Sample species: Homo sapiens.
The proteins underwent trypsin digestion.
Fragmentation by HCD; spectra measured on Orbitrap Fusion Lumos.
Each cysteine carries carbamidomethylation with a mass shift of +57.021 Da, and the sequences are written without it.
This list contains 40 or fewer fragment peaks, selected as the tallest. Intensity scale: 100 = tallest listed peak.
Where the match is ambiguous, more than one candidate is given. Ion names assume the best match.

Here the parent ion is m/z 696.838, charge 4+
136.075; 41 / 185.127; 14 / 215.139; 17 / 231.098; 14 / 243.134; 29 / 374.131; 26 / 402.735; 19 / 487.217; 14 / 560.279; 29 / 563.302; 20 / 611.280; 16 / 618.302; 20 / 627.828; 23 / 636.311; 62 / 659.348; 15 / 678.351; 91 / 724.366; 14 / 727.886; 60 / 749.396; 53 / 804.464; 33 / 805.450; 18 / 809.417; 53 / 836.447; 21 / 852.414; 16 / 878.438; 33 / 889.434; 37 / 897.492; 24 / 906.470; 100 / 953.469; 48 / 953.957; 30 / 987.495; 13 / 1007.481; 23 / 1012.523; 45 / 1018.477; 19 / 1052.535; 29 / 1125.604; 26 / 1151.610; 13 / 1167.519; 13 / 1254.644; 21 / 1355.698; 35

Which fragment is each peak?
185.127 y1 +R[Label:13C(6)15N(4)] | 897.492 y7 | 1012.523 y8 +D | 1125.604 y9 +I | 563.302 y9(2+) | 1254.644 y10 +E | 627.828 y10(2+) | 1355.698 y11 +T | 678.351 y11(2+) | 727.886 y12(2+) +V | 809.417 y13(2+) +Y | 889.434 y14(2+) +C | 953.957 y15(2+) +E | 1018.477 y16(2+) +E | 636.311 b7 | 749.396 b8 +L | 878.438 b9 +E | 1007.481 b10 +E | 1167.519 b11 +C | 618.302 b7-H2O | 215.139 internal LE-CO | 231.098 internal TE | 243.134 internal LE | 136.075 Y immonium

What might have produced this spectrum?
VHSPSGALEECYVTEIDQDK[Label:13C(6)15N(2)]YAVR[Label:13C(6)15N(4)], probability 99%